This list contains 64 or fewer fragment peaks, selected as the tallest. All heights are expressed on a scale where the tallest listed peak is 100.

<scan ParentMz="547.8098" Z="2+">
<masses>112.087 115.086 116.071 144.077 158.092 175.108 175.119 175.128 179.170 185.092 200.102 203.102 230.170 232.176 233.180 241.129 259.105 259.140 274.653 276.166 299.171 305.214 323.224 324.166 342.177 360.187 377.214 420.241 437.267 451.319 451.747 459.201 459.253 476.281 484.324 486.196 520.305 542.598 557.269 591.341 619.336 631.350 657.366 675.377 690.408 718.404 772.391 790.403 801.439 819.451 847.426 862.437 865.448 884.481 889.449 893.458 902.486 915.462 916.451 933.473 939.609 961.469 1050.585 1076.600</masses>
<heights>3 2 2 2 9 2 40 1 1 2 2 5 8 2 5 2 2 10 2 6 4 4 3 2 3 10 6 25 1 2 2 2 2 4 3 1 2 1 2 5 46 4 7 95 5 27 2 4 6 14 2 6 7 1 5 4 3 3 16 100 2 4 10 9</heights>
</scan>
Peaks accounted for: 112.087: imm R-NH3 | 158.092: y_1-NH3 | 175.108: internal-TT-CO | 175.119: y_1 | 185.092: internal-TT-H2O | 200.102: internal-QA | 203.102: internal-TT | 259.140: y_2-NH3 | 276.166: y_2 | 299.171: internal-QAV | 305.214: intact tag | 360.187: y_3-NH3 | 377.214: y_3 | 420.241: b_1 | 459.253: y_4-NH3 | 476.281: y_4 | 520.305: a_2 | 591.341: a_3 | 619.336: b_3 | 657.366: y_6-H2O | 675.377: y_6 | 690.408: a_4 | 718.404: b_4 | 801.439: b_5-H2O | 819.451: b_5 | 902.486: b_6-H2O
Rank 1: [TMTpro]-DQAVTTR, fairly confident
Calculated mass: 1093.6052 Da
Error: -0.2 ppm
Share of listed intensity explained: 60%
Cleavages seen: 5 of 6
Neutral mass: 1093.605 Da
Order taken from the database: Q2-A3

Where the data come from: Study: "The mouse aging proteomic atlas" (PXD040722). The sample was sourced from Mus musculus. The peptides result from digestion with trypsin. Acquired on Orbitrap Fusion Lumos.